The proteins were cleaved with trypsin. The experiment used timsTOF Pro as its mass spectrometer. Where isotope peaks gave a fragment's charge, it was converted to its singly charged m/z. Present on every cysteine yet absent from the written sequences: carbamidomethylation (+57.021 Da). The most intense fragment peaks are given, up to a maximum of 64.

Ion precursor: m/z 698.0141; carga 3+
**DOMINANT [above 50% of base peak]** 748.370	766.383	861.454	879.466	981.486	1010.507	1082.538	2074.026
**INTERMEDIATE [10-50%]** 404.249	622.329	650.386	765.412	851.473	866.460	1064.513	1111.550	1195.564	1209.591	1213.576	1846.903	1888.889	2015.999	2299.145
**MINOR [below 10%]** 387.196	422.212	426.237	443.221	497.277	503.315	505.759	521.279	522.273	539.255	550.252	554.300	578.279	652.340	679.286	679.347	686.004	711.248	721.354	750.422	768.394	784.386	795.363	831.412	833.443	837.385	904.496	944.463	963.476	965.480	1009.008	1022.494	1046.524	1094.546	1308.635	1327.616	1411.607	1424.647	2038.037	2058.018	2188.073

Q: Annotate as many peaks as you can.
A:
m/z 404.249: y4
m/z 503.315: y5 +V
m/z 650.386: y6 +F
m/z 765.412: y7 +D
m/z 866.460: y8 +T
m/z 981.486: y9 +D
m/z 1082.538: y10 +T
m/z 1213.576: y11 +M
m/z 422.212: b4
m/z 521.279: b5 +V
m/z 622.329: b6 +T
m/z 679.347: b7 +G
m/z 766.383: b8 +S
m/z 879.466: b9 +L
m/z 1010.507: b10 +M
m/z 505.759: b10^2+
m/z 1111.550: b11 +T
m/z 1327.616: b13 +DT
m/z 795.363: b15^2+ +DF
m/z 963.476: y9-18
m/z 1064.513: y10-18
m/z 1195.564: y11-18
m/z 1308.635: y12-18
m/z 1846.903: y18-18
m/z 748.370: b8-18
m/z 861.454: b9-18
m/z 1424.647: b14-18
m/z 851.473: a9
m/z 1046.524: precursor^2+

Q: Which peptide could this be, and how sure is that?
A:
#1 NLHGVTGSLMTDTDFVSAVK (confidence 99%)

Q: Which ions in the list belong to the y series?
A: y4, y5, y6, y7, y8, y9, y10 and y11.

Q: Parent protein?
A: A-kinase anchor protein 3 (Akap3, O88987), residues 342 to 361.

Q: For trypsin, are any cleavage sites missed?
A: No missed sites.